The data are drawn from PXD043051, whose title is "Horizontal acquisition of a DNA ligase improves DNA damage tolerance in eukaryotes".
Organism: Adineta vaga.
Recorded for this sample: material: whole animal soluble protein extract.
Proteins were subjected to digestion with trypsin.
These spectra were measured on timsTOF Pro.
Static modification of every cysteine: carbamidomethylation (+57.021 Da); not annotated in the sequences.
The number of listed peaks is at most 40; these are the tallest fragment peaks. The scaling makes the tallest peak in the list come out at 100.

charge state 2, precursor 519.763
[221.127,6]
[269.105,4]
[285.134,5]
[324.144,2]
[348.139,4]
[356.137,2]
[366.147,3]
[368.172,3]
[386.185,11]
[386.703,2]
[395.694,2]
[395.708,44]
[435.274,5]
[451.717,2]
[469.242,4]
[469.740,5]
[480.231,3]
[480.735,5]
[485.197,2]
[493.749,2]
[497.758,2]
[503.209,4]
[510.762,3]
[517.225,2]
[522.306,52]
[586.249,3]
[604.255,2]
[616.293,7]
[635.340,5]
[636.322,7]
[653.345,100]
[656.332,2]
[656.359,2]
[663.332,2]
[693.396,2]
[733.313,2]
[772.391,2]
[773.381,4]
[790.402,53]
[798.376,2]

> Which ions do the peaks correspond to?
* 221.127 = a2
* 269.105 = internal HM
* 285.134 = internal FH
* 368.172 = b3-H2O
* 386.185 = b3
* 386.703 = y6-H2O++
* 395.708 = y6++
* 435.274 = y3
* 469.242 = y7++
* 503.209 = internal FHMS
* 510.762 = p-H2O++
* 517.225 = b4
* 522.306 = y4
* 586.249 = b5-H2O
* 604.255 = b5
* 635.340 = y5-H2O
* 636.322 = y5-NH3
* 653.345 = y5
* 733.313 = b6-H2O
* 772.391 = y6-H2O
* 773.381 = y6-NH3
* 790.402 = y6

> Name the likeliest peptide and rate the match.
TFHMSFLR (confidence 99%)